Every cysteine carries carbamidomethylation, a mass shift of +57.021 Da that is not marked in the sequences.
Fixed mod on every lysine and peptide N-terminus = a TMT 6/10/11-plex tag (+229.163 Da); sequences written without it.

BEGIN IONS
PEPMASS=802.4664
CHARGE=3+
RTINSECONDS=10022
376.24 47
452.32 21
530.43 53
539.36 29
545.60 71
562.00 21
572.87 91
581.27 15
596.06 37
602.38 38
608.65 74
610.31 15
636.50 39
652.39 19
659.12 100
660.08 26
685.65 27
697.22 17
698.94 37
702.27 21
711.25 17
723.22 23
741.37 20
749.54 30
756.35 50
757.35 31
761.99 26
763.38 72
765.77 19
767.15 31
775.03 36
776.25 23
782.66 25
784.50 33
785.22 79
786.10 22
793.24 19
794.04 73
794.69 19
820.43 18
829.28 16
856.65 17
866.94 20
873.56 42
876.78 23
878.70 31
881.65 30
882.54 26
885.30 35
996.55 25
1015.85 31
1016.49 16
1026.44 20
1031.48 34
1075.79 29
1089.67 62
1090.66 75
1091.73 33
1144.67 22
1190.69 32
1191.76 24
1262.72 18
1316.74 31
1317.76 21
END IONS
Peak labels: y1 +K 376.24 | y3 +FL 636.50 | y4 +I 749.54 | y5 +E 878.70 | y7 +PN 1089.67 | y8 +T 1190.69 | y8^2 596.06 | b6 756.35 | b9 +FQL 1144.67 | b9^2 572.87 | b10^2 +A 608.65 | b11 +T 1316.74 | b11^2 659.12 | b14^2 +PNE 829.28 | b15^2 +I 885.30 | b17^2 +FL 1015.85 | b8 or y16^2 1031.48 | b6 isotope 757.35 | y8 isotope 1191.76 | b11 isotope 1317.76
Putative IDs:
1) GGLDLAFQLATPNEIFLK, 0.99
Modifications: only the fixed ones
Elemental formula: C107[13C]8H183N23[15N]2O30
Monoisotopic mass: 2404.3772 Da
Bond coverage: 8 of 17
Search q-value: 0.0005
From protein: Ufm1-specific protease 2 (UFSP2, Q9NUQ7)
Taxon: Homo sapiens
Precursor neutral mass: 2404.377 Da
Order not shown by the fragments: G1-A6, F7-L9, P12-N13, F16-L17

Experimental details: Organism: Homo sapiens. Experimental condition: strain: SH-SY5Y; material: cell lysate; extract: streptavidin enrichment of probe-labelled proteins. The digestion used trypsin. Instrument: Orbitrap Fusion Lumos, CID. Fragment masses are of low resolution, good to about 0.5 m/z.